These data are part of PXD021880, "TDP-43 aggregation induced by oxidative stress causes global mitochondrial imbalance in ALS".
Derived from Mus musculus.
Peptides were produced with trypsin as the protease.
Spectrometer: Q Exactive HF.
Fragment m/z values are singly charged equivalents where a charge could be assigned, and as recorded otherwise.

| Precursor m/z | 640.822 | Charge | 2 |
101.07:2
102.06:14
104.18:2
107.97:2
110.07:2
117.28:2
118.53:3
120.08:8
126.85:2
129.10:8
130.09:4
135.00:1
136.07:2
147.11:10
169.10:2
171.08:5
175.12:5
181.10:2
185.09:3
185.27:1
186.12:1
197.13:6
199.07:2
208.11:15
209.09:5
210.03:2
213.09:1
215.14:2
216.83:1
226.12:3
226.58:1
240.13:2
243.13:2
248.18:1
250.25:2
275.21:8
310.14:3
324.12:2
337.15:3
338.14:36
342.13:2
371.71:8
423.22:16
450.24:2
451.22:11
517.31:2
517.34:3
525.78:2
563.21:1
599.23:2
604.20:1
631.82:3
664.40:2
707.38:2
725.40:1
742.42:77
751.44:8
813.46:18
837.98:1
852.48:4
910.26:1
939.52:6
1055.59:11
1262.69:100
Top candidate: (pyro)-QTESTSFLEKK [90%]
PTMs: cyclisation to pyroglutamate on the N-terminus; Formula: C56H89N13O21; Calculated mass: 1279.6296 Da; Share of listed intensity explained: 20%; Bonds covered: 8 of 10; Organism: Mus musculus; Precursor neutral mass: 1279.629 Da; Residues whose order the peaks leave open: Q1-T2, L8-E9
Fragment annotation: 147.11 [y1], 275.21 [y2], 517.34 [y4], 664.40 [y5], 751.44 [y6], 852.48 [y7], 939.52 [y8], 213.09 [b2], 342.13 [b3], 129.10 [y1-H2O], 130.09 [y1-NH3], 525.78 [y9-H2O^2], 324.12 [b3-H2O], 599.23 [b6-H2O], 185.09 [a2], 631.82 [precursor-H2O^2], 101.07 [Q immonium], 102.06 [E immonium], 120.08 [F immonium]